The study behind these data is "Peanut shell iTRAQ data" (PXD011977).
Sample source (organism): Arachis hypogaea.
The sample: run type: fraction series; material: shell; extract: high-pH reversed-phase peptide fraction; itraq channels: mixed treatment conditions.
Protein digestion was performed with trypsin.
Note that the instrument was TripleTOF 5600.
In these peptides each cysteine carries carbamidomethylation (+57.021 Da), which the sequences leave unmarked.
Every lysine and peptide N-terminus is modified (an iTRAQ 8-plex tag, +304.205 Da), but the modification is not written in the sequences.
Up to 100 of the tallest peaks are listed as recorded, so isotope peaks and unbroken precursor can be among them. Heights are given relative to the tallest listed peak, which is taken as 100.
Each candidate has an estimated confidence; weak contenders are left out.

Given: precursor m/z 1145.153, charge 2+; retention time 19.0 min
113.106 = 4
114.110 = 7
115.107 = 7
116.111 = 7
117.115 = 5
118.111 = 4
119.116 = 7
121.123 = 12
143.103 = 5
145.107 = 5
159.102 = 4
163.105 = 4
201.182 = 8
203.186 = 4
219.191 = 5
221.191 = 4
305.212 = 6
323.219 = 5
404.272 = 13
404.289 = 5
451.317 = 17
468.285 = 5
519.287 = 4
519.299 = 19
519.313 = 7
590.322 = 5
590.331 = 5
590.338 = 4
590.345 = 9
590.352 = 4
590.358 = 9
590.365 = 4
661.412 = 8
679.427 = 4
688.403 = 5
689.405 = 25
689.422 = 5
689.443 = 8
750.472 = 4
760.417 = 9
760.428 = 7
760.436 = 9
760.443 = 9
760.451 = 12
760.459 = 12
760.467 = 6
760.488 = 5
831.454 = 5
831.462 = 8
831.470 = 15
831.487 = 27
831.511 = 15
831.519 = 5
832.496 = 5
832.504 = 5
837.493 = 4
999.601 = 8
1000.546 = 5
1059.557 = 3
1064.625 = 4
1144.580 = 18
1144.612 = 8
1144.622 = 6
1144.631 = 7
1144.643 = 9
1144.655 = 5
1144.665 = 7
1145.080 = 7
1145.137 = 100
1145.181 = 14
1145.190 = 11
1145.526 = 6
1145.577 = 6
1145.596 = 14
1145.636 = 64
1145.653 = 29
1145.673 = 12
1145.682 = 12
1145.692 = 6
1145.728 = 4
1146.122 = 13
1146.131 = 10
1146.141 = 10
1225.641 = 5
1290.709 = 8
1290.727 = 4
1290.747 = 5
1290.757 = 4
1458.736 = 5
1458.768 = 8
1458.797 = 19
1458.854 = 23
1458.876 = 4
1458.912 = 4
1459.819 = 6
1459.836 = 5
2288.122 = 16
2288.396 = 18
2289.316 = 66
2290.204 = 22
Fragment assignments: y1 +K 451.317, y3 +EV 679.427, y4 +A 750.472, y5 +S 837.493, y7 +IN 1064.625, y9 +PE 1290.727, y11 +PA 1458.797, b2 +VD 519.313, b3 +A 590.345, b4 +V 689.405, b5 +A 760.451, b6 +A 831.487, y3-H2O 661.412, tag ion 305.212, tag reporter 113.106, tag reporter 114.110, tag reporter 115.107, tag reporter 116.111, tag reporter 117.115, tag reporter 118.111, tag reporter 119.116, tag reporter 121.123, b6 iso1 832.496
Sequences that fit: {"VDAVAAPAPEINSAEVK": "99%"}
Mods: only the fixed ones; Chemical formula: C87[13C]14H169N25[15N]2O32; Calculated monoisotopic mass: 2288.2837 Da; Share of listed intensity explained: 20%; Backbone bonds with an ion: 11 of 16; Neutral mass: 2288.291 Da; Order not shown by the fragments: V1-D2, P7-A8, P9-E10, I11-N12, E15-V16